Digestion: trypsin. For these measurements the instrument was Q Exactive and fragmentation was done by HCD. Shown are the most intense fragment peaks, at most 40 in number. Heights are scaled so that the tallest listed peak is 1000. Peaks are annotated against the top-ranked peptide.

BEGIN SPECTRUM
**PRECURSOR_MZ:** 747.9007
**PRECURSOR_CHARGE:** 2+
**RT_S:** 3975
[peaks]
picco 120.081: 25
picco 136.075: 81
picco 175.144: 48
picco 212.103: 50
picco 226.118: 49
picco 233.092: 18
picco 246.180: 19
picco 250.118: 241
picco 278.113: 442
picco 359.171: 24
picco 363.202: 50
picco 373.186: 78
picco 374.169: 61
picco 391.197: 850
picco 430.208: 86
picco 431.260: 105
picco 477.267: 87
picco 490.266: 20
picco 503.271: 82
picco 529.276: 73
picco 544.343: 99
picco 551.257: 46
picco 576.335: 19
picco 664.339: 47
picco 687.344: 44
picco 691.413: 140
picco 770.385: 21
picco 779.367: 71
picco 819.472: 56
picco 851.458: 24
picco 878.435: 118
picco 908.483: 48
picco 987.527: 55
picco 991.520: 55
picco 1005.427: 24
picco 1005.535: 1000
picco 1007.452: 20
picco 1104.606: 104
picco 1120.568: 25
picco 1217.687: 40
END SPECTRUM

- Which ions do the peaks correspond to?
  477.267 y5; 576.335 y6; 851.458 y9; 908.483 y10; 1005.535 y11; 503.271 y11++; 1104.606 y12; 1217.687 y13; 278.113 b2; 391.197 b3; 490.266 b4; 987.527 y11-H2O; 373.186 b3-H2O; 374.169 b3-NH3; 250.118 a2; 363.202 a3; 212.103 internal PGG; 359.171 internal PGGF; 430.208 internal PGGFA; 529.276 internal PGGFAV; 120.081 imm F; 136.075 imm Y

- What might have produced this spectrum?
  1) NYLVPGGFAVSATAK [0.99]

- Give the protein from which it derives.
  Large ribosomal subunit protein bL9 (rplI, A0A2K8U8I6), residues 28 to 42.